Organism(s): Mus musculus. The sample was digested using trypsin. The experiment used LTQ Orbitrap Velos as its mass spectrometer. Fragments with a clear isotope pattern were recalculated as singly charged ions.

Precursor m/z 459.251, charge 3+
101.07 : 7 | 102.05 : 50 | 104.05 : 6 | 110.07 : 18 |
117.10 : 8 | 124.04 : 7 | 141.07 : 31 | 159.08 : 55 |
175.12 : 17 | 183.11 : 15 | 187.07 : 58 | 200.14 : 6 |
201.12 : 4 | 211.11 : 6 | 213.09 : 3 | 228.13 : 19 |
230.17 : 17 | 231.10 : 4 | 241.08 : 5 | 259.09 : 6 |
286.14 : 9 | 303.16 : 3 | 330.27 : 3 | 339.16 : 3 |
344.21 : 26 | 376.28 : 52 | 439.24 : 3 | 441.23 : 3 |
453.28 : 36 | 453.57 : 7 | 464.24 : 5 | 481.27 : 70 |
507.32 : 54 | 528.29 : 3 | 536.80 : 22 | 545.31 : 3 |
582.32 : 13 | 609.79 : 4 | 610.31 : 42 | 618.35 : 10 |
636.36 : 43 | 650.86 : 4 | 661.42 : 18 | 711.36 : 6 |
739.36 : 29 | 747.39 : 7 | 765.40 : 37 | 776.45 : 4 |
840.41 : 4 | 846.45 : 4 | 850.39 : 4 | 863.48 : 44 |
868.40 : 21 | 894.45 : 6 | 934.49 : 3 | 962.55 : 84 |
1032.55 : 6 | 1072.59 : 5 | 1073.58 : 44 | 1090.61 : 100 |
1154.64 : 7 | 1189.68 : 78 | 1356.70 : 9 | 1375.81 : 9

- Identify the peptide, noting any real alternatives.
  GEVQVSDK[+229.1629]ER
Match probability: 99%

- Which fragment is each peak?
  175.12: y1 +R
661.42: y3 +K[+229.1629]E
776.45: y4 +D
863.48: y5 +S
962.55: y6 +V
1090.61: y7 +Q
1189.68: y8 +V
187.07: b2 +GE
286.14: b3 +V
1072.59: b8
846.45: y5-NH3
1073.58: y7-NH3
650.86: y9-H2O(2+)
528.29: b8-NH3(2+)
159.08: a2
453.57: p-NH3(3+)
200.14: internal VQ-CO
228.13: internal VQ
101.07: immonium Q
102.05: immonium E
230.17: whole tag

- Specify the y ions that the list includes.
  y1, y3, y4, y5, y6, y7 and y8.

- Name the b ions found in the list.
  b2, b3 and b8.

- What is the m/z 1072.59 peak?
  The signal at m/z 1072.59 corresponds to b8, namely the first 8 residues (GEVQVSDK), charge 1+.

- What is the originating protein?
  Ribosome maturation protein SBDS (Sbds, P70122), residues 91 to 100.